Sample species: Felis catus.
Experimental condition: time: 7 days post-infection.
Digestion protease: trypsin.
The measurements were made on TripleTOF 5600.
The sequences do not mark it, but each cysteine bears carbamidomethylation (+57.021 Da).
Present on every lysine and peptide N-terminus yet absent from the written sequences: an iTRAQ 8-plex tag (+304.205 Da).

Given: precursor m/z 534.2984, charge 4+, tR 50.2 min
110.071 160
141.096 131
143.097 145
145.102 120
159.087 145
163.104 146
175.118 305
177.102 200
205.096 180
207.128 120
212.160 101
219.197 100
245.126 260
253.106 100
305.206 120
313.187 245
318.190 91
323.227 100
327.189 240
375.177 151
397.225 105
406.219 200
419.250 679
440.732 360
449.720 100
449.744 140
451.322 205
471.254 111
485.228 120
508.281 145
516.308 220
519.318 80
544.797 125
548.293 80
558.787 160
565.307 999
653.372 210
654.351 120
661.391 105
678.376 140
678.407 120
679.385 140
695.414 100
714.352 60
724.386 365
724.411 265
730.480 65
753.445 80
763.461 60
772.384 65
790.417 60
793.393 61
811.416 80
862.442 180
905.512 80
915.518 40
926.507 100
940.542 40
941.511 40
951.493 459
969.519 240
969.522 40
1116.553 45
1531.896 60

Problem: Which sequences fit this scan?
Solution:
1. NPHASSAFLNLIGFVSR: 0.99

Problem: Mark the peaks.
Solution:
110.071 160 imm(H)
141.096 131 unknown
143.097 145 unknown
145.102 120 unknown
159.087 145 unknown
163.104 146 unknown
175.118 305 y1
177.102 200 GF-CO internal
205.096 180 GF internal
207.128 120 unknown
212.160 101 unknown
219.197 100 unknown
245.126 260 y2-NH3
253.106 100 unknown
305.206 120 unknown
313.187 245 unknown
318.190 91 unknown
323.227 100 unknown
327.189 240 b3(2+)
375.177 151 unknown
397.225 105 unknown
406.219 200 b5(2+)
419.250 679 b1
440.732 360 b6-H2O(2+)
449.720 100 unknown
449.744 140 b6(2+)
451.322 205 unknown
471.254 111 unknown
485.228 120 unknown
508.281 145 y4
516.308 220 b2
519.318 80 unknown
544.797 125 unknown
548.293 80 y5-NH3
558.787 160 b8(2+)
565.307 999 y5
653.372 210 b3
654.351 120 unknown
661.391 105 unknown
678.376 140 unknown
678.407 120 unknown
679.385 140 unknown
695.414 100 unknown
714.352 60 unknown
724.386 365 unknown
724.411 265 b4
730.480 65 unknown
753.445 80 unknown
763.461 60 unknown
772.384 65 unknown
790.417 60 unknown
793.393 61 unknown
811.416 80 unknown
862.442 180 unknown
905.512 80 y8
915.518 40 unknown
926.507 100 unknown
940.542 40 unknown
941.511 40 a7
951.493 459 b7-H2O
969.519 240 b7
969.522 40 unknown
1116.553 45 b8
1531.896 60 unknown

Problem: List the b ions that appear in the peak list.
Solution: b1, b2, b3, b4, b5, b6, b7 and b8.

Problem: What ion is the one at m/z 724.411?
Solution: The ion b4 gives the peak at m/z 724.411; it corresponds to the first 4 residues (NPHA), charge 1+.